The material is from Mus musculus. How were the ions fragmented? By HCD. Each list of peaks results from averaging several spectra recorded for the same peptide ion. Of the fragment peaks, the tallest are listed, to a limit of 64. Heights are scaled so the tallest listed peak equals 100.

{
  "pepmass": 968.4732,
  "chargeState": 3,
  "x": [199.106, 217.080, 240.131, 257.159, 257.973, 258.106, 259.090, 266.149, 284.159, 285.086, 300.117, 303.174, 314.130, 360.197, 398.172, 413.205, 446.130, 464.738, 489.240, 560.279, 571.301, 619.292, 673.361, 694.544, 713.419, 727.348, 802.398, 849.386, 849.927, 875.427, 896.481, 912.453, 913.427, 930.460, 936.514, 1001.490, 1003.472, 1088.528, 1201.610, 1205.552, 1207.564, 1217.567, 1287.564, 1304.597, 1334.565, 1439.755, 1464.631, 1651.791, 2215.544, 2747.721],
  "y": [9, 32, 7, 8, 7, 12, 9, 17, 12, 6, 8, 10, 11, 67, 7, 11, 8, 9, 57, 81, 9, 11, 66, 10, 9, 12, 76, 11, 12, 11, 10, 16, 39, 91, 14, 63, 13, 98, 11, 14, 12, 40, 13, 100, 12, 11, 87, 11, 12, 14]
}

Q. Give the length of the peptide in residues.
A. Peptide length = 27 residues.

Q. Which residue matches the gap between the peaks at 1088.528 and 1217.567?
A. Delta = 129.039; match: glutamate (E) (residue mass 129.043).

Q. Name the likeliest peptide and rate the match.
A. SEPVSVQKPTVTSVC(+57.02)SESAQELAEGQR 99%

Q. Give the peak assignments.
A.
- 303.174: y2
- 360.197: y3
- 489.240: y4
- 560.279: y5
- 673.361: y6
- 802.398: y7
- 930.460: y8
- 1001.490: y9
- 1088.528: y10
- 1217.567: y11
- 1304.597: y12
- 1464.631: y13
- 217.080: b2
- 314.130: b3
- 413.205: b4
- 727.348: b7
- 1439.755: b14
- 912.453: y8-H2O
- 913.427: y8-NH3
- 1287.564: y12-NH3
- 199.106: internal PT
- 257.159: internal QK
- 258.106: internal QE
- 266.149: internal PVS-H2O
- 284.159: internal PVS

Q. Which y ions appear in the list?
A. y2, y3, y4, y5, y6, y7, y8, y9, y10, y11, y12 and y13.